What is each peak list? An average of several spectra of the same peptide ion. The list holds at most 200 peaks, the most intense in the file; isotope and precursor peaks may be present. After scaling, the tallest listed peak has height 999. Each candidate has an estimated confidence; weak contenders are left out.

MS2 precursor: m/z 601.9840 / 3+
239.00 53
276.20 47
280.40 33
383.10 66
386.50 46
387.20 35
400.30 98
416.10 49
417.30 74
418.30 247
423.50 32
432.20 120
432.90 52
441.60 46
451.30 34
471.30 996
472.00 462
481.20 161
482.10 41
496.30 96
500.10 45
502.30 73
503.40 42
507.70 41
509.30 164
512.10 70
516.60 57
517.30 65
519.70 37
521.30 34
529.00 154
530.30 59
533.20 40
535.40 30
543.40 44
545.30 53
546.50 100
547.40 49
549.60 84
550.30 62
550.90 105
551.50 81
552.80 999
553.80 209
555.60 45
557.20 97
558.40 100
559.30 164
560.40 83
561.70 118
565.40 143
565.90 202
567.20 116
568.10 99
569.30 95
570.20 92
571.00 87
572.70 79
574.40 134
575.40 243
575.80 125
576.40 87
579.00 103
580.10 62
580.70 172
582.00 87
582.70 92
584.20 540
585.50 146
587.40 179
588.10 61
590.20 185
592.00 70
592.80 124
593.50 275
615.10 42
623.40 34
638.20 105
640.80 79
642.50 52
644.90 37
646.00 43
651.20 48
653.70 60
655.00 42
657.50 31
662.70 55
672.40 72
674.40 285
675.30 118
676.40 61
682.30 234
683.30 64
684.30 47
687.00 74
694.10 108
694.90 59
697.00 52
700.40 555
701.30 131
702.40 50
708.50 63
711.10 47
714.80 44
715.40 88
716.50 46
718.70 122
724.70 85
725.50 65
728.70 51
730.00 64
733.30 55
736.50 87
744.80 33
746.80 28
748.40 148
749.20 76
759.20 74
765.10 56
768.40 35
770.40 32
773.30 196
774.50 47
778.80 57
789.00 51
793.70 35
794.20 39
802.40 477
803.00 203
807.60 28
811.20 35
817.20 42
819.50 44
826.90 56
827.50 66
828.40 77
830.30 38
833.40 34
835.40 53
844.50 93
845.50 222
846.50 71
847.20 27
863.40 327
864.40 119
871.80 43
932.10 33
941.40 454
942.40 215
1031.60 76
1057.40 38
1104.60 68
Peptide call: SISELGIYPAVDPLDSK [firm, 99%]
Modifications: none | Formula: C81H130N18O28 | Explained intensity: 37% | Bond coverage: 10 of 16 | Protein's organism: Schizosaccharomyces pombe
Peak assignments:
417.30 → b4
432.20 → b8²⁺
471.30 → y9²⁺
530.30 → b5
552.80 → y10²⁺
559.30 → y5
565.90 → b11²⁺
587.40 → b6
638.20 → y12²⁺
674.40 → y6
675.30 → y6 M+1
682.30 → b7-H2O
683.30 → b7-H2O M+1
700.40 → b7
701.30 → b7 M+1
773.30 → y7
802.40 → y15²⁺
844.50 → y8
863.40 → b8
864.40 → b8 M+1
941.40 → y9
942.40 → y9 M+1
1031.60 → b10
1104.60 → y10

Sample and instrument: The sample comes from Schizosaccharomyces pombe. The technique used to fragment the peptides was CID. Fragment masses are of low resolution, good to about 0.5 m/z.